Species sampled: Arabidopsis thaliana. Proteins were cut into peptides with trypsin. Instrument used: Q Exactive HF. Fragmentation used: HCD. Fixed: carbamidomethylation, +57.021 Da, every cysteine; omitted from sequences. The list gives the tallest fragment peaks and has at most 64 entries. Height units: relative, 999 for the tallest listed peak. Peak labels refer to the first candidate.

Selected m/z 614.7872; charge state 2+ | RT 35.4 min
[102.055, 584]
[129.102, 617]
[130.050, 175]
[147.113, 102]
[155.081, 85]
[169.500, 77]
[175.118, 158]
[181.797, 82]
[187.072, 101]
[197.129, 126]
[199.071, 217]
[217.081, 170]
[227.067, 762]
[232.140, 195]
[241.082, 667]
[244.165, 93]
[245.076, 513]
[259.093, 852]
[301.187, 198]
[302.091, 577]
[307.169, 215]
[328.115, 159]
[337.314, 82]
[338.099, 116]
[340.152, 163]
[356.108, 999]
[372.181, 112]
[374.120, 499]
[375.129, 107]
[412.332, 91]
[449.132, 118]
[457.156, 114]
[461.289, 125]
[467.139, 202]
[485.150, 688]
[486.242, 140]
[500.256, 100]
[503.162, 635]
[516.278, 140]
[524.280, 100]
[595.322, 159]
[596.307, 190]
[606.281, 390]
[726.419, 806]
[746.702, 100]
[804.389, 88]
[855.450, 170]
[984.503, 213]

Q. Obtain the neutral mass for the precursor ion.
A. 1227.560 Da. Working: subtract the proton mass 1.00728 from the m/z, then multiply by 2.

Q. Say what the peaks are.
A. 102.055: a1; 129.102: y1-18; 147.113: y1; 155.081: GP internal; 217.081: a2; 227.067: b2-18; 241.082: EE-18 internal; 244.165: y2; 245.076: b2; 259.093: EE internal; 301.187: y3; 307.169: y6^2; 356.108: b3-18; 374.120: b3; 485.150: b4-18; 503.162: b4; 516.278: y5; 595.322: y6-18; 596.307: y6-17; 606.281: prec-17^2; 726.419: y7; 855.450: y8; 984.503: y9

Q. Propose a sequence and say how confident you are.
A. EDEEIPTNGPK (confidence 99%)

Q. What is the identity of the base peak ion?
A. m/z 356.108 is identified as b3-18, representing the first 3 residues (EDE), charge 1+ after loss of water.

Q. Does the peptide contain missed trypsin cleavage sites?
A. Zero.